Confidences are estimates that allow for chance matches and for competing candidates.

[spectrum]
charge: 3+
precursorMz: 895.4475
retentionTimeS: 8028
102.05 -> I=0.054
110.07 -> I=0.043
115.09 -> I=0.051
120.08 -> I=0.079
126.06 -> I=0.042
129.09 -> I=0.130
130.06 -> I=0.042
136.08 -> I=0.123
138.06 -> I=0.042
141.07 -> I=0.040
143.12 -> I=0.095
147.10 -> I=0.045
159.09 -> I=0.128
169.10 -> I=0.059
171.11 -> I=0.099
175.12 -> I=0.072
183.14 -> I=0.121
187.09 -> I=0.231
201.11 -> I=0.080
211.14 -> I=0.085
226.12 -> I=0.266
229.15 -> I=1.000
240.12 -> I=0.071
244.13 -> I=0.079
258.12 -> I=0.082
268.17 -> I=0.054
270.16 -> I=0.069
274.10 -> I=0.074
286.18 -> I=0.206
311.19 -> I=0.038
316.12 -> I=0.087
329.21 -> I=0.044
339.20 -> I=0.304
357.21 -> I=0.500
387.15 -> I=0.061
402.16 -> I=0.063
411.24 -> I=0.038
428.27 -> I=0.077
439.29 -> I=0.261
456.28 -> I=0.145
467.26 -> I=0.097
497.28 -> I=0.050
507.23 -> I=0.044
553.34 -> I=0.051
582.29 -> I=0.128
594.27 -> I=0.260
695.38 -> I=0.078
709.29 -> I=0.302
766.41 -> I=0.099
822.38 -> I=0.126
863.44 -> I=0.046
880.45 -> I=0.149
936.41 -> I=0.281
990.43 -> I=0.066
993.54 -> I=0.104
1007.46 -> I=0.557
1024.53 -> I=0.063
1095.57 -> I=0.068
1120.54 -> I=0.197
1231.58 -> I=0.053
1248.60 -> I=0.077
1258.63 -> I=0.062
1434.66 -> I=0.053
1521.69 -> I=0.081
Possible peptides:
1. AVPQIQDLANISGEQIANIDSSNMR 99%
Modifications: none
Calculated monoisotopic mass: 2683.3235 Da
Precursor mass error: -1.1 ppm
Cleavages seen: 12 of 24
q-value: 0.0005
Neutral mass: 2683.321 Da
Fragment assignments:
- 102.05: immonium E
- 143.12: a2
- 175.12: y1
- 268.17: b3
- 274.10: int. SGE
- 339.20: int. PQI
- 402.16: int. SGEQ
- 467.26: int. PQIQ
- 507.23: y4
- 582.29: int. PQIQD
- 594.27: y5
- 695.38: int. PQIQDL
- 709.29: y6
- 822.38: y7
- 936.41: y8
- 990.43: y9-NH3
- 1007.46: y9
- 1120.54: y10
- 1231.58: y11-NH3
- 1248.60: y11
- 1434.66: y13
- 1521.69: y14

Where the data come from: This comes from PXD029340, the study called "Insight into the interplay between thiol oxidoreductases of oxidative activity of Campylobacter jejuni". Sample: Campylobacter jejuni subsp. jejuni 81116. Experimental condition: strain: 81116; genome: CP000814; material: cells; extract: periplasmic proteins (osmotic shock, TCA precipitation); medium: BHI with 5% fetal bovine serum; time: 16-18 h; setting: microaerobic, 37 °C. Protease used: trypsin. Instrument = Q Exactive.